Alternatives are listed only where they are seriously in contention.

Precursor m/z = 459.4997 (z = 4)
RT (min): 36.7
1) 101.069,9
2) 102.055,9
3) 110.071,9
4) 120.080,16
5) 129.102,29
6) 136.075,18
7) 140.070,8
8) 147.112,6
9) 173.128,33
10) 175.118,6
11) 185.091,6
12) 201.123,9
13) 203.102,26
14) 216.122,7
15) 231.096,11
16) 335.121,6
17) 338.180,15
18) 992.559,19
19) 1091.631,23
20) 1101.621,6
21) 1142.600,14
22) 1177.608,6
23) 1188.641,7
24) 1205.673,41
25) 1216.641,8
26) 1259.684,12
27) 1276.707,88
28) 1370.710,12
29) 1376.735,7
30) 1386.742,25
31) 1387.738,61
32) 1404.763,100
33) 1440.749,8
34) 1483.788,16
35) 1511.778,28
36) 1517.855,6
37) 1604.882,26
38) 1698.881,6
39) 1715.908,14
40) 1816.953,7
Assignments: y1 (175.118), y2 (338.180), y7 (992.559), y8 (1091.631), y9 (1205.673), y10 (1276.707), y11 (1404.763), y12 (1517.855), y13 (1604.882), b2 (231.096), y9-NH3 (1188.641), y10-NH3 (1259.684), y11-H2O (1386.742), y11-NH3 (1387.738), y14-H2O (1715.908), a2 (203.102), int. SL-CO (173.128), int. SL (201.123), immonium E (102.055), immonium Y (136.075)
Proposed peptide: TESLQANVQRLKEYR (prob. 0.99)
Molecular formula: C78H131N25O26 | Theoretical neutral mass: 1833.9697 Da | Precursor mass error: -0.0 ppm | Matched intensity: 72% | Backbone bonds with an ion: 9 of 14 | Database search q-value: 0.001 | Source protein: Large ribosomal subunit protein eL13 (Rpl13, P47963) | Organism: Mus musculus

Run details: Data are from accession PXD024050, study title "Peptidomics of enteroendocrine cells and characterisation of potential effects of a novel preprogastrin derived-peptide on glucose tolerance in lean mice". Source organism: Mus musculus. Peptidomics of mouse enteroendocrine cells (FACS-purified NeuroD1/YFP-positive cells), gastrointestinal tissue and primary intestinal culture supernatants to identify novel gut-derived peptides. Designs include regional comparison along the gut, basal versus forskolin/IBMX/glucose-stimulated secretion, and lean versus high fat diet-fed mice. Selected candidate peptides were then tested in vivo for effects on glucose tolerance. There was no protease digestion in this experiment. MS/MS acquired on Q Exactive.